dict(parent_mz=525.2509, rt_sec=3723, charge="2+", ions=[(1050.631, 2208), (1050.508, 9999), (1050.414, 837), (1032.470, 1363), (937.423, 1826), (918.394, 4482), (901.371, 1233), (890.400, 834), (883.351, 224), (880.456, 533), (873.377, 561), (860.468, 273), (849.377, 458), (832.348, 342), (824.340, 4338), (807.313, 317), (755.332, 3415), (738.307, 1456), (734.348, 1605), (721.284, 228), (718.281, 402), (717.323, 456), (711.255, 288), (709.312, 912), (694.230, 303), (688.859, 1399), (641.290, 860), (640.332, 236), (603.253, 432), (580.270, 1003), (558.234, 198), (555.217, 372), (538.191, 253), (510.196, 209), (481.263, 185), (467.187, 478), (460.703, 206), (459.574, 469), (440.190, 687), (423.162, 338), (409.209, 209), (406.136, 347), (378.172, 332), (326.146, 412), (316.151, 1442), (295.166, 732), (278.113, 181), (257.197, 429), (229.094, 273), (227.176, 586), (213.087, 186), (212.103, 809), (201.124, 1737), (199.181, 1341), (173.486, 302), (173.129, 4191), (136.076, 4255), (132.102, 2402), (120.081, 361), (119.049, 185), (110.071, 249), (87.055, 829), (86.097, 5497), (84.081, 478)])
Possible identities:
#1 SLDPNNNYI [99%]
Chemical formula: C45H68N12O17; Error: +4.5 ppm; Protein: Protocadherin Fat 4 (FAT4, Q6V0I7); Observed mass: 1048.487 Da; Order not shown by the fragments: S1-L2, P4-N6
Assigned peaks:
132.102  y1
295.166  y2
409.209  y3
734.348  y6
849.377  y7
201.124  b2
316.151  b3
641.290  b6
755.332  b7
918.394  b8
717.323  y6-NH3
832.348  y7-NH3
738.307  b7-NH3
901.371  b8-NH3
173.129  a2
890.400  a8
212.103  int PN
213.087  int DP
229.094  int NN
278.113  int NY
326.146  int PNN
440.190  int PNNN
603.253  int PNNNY
86.097  immonium L/I
87.055  immonium N
136.076  immonium Y

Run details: The sample originates from Homo sapiens. Experimental condition: run type: fraction series; strain: SK-N-MC expressing HLA-A*02:01; material: cells; health: Ewing sarcoma; treatment: untreated; extract: HLA class I peptides (bb7.2 immunoprecipitation); fraction: 6. Protease: none. Acquisition was done on Orbitrap Fusion.